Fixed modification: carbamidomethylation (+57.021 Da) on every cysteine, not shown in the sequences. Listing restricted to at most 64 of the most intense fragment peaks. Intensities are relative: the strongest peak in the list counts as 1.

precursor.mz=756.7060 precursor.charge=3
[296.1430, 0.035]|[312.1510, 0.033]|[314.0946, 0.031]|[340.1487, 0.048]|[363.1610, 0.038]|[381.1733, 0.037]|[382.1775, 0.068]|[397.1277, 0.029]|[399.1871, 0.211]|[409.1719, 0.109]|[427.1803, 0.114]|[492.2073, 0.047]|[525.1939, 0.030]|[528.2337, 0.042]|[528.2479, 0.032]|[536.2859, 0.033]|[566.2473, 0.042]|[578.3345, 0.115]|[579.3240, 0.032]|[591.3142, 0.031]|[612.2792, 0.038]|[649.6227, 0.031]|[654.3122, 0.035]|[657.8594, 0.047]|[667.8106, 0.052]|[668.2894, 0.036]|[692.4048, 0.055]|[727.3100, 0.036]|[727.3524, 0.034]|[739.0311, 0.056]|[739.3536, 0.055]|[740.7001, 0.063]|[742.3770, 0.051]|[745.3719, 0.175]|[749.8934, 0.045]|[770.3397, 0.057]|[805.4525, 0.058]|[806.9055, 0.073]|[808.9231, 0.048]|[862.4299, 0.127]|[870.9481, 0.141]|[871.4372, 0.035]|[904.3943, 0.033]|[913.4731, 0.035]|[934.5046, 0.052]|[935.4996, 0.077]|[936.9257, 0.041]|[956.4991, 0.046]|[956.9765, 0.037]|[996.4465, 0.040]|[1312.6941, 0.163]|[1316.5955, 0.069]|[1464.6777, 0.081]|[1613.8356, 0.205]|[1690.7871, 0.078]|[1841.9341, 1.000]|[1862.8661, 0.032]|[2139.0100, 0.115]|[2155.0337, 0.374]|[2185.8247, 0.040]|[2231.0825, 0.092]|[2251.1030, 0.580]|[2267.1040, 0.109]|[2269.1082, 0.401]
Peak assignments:
578.3345 → y5
805.4525 → y7 +NI
934.5046 → y8 +E
1312.6941 → y11 +HQL
749.8934 → y12(2+) +W
806.9055 → y13(2+) +N
870.9481 → y14(2+) +Q
1841.9341 → y15 +T
2155.0337 → y18 +N[-17.0265]ES
340.1487 → b3 +IN[-17.0265]E
427.1803 → b4 +S
528.2337 → b5 +T
770.3397 → b7 +QN
667.8106 → b11(2+)
1690.7871 → b14 +ENI
579.3240 → y10-H2O(2+)
862.4299 → y14-NH3(2+)
409.1719 → b4-H2O
1316.5955 → b11-H2O
996.4465 → b17-NH3(2+)
312.1510 → a3
399.1871 → a4
566.2473 → internal QNWH
Best candidate: IN[-17.0265]ESTQNWHQLENIGNFIK
Confidence: moderate
Observed mass: 2267.096 Da

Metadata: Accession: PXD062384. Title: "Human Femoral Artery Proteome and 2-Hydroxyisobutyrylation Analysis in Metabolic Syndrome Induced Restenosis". This sample is of Homo sapiens origin. The peptides come from proteins digested with trypsin. The measurements were made on timsTOF Pro. Fragment m/z values are singly charged equivalents where a charge could be assigned, and as recorded otherwise.